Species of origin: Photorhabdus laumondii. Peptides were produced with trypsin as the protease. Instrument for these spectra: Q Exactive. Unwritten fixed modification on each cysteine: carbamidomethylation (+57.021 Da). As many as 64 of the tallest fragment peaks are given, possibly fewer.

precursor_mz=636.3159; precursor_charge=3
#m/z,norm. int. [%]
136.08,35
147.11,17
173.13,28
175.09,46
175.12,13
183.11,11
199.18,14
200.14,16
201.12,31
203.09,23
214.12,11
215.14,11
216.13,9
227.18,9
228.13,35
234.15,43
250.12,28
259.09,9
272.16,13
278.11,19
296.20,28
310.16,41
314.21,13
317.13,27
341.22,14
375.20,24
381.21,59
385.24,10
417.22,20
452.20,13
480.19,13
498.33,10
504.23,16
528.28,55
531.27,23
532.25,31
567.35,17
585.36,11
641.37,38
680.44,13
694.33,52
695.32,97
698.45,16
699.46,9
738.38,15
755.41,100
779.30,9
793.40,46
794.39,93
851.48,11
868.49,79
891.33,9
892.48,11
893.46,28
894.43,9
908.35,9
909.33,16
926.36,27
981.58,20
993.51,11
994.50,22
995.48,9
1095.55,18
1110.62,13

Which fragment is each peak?
y_1	147.11
y_2	234.15
y_3	381.21
y_4	528.28
y_5	641.37
y_6	755.41
y_7	868.49
y_8	981.58
y_9	1110.62
b_2	203.09
b_3	317.13
b_4	480.19
b_8	926.36
y_2-H2O	216.13
y_6-NH3	738.38
y_7-NH3	851.48
b_7-H2O	779.30
b_8-H2O	908.35
b_8-NH3	909.33
a_2	175.09
a_4	452.20
internal IL-CO	199.18
internal LN-CO	200.14
internal IL	227.18
internal LN	228.13
internal NY-CO	250.12
internal EE	259.09
internal NY	278.11
internal ILN	341.22
internal NLF	375.20
imm. Y	136.08

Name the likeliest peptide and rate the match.
AMNYSTEEILNLFFSK
Conf.: almost certain, 99%
Apparently also in the isolation window: LSLLTGLLTTVVYNQNR (3+), giving y_1 175.12, b_2 201.12, b_3 314.21, y_3 417.22, y_4 531.27, b_6 585.36, y_5 694.33, b_7 698.45, y_6 793.40, y_8 993.51